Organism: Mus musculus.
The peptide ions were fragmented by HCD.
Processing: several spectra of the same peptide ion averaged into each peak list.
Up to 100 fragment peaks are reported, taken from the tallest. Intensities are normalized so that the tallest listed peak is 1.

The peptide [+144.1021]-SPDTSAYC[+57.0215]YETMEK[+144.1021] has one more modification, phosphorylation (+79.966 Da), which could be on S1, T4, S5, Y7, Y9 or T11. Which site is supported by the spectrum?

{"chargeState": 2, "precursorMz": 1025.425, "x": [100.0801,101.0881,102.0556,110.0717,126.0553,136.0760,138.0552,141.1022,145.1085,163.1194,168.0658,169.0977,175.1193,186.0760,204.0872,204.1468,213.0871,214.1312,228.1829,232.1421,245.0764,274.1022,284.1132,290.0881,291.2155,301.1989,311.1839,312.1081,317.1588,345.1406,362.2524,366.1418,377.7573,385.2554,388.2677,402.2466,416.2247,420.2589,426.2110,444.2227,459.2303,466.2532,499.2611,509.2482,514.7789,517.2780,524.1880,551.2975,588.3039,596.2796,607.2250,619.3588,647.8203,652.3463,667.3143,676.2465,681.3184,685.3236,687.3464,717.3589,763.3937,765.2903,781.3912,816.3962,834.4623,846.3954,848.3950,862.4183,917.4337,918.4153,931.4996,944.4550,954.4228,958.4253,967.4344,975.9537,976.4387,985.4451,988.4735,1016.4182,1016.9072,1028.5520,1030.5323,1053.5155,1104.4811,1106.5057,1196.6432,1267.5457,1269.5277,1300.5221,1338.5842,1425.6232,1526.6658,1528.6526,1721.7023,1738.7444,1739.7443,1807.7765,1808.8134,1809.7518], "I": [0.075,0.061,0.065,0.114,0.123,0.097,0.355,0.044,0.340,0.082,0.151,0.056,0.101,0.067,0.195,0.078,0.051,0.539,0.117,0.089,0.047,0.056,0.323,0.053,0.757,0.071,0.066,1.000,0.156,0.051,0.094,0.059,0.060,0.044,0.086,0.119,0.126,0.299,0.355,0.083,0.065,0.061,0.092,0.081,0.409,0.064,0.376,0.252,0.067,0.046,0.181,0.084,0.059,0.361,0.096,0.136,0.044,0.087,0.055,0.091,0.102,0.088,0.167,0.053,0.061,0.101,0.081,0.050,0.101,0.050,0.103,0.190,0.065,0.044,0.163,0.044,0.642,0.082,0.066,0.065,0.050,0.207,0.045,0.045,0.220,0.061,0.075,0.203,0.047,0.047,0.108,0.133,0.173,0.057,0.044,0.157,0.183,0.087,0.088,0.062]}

Checked against b1 at 312.1081, b3 at 524.1880 and y11 at 1526.6658: S1 fits, no fit for T4. Evidence: b1 at 312.1081, b3 at 524.1880 and y11 at 1526.6658. Fits S1. Does not fit S5. b1 at 312.1081, b3 at 524.1880 and y8 at 1267.5457: consistent with S1, not with Y7. The location is S1: [+144.1021]-S[+79.9663]PDTSAYC[+57.0215]YETMEK[+144.1021].

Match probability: 0.99
Ion assignments: E immonium (102.0556); Y immonium (136.0760); intact tag (145.1085); int PD (213.0871); a1 (284.1132); y1 (291.2155); b2-H3PO4 (311.1839); b1 (312.1081); y2-H2O (402.2466); y2 (420.2589); b3-H3PO4 (426.2110); b3 (524.1880); y3 (551.2975); b4-H2O (607.2250); y4 (652.3463); b6-H3PO4 (685.3236); b6-H2O (765.2903); y5 (781.3912); b7-H3PO4 (848.3950); y6 (944.4550); prec-H3PO4++ (976.4387); prec-H2O++ (1016.4182); prec-NH3++ (1016.9072); y7 (1104.4811); y8 (1267.5457); b10-H3PO4 (1300.5221); y9 (1338.5842); y10 (1425.6232); y11 (1526.6658); y13 (1738.7444); y13 isotope (1739.7443)